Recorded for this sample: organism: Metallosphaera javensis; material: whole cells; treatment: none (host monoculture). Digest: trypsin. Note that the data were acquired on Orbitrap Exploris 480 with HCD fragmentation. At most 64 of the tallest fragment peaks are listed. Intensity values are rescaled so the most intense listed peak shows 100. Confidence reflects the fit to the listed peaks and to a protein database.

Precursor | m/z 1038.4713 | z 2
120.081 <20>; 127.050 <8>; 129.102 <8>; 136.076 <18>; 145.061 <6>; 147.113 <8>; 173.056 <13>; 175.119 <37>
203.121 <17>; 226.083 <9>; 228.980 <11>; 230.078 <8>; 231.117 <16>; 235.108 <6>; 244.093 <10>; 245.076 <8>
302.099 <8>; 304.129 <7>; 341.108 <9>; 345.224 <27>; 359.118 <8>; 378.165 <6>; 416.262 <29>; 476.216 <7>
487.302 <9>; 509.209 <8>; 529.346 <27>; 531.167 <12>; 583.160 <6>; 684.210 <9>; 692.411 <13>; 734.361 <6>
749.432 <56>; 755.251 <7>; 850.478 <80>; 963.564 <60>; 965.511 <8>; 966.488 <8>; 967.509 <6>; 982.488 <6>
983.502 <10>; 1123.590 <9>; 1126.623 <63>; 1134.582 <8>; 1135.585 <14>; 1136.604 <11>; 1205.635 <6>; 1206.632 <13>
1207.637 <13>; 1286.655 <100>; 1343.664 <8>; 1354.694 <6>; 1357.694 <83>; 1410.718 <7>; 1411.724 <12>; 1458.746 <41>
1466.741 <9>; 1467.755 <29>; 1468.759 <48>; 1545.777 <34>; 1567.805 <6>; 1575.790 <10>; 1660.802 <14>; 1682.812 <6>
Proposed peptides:
1. GDENN[Deamidated]STAC[Carbamidomethyl]YLTGYLAGLR (95%)
2. GDEN[Deamidated]NSTAC[Carbamidomethyl]YLTGYLAGLR (5%)
Mods: deamidation on N5 and carbamidomethylation on C9; Calculated mass: 2074.9266 Da; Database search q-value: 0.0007; Order taken from the database: G1-D2, G17-L18
Ion assignments for the leading candidate:
1286.655 → y11
1357.694 → y12
850.478 → y8
1126.623 → y10
963.564 → y9
749.432 → y7
1458.746 → y13
175.119 → y1
1545.777 → y14
416.262 → y4
529.346 → y5
345.224 → y3
136.076 → Y immonium
1660.802 → y15
173.056 → b2
692.411 → y6
531.167 → b5
244.093 → internal-EN
341.108 → internal-DEN-H2O
226.083 → internal-EN-H2O
359.118 → internal-DEN
230.078 → internal-NN[Deamidated]
245.076 → internal-DE
302.099 → b3
145.061 → a2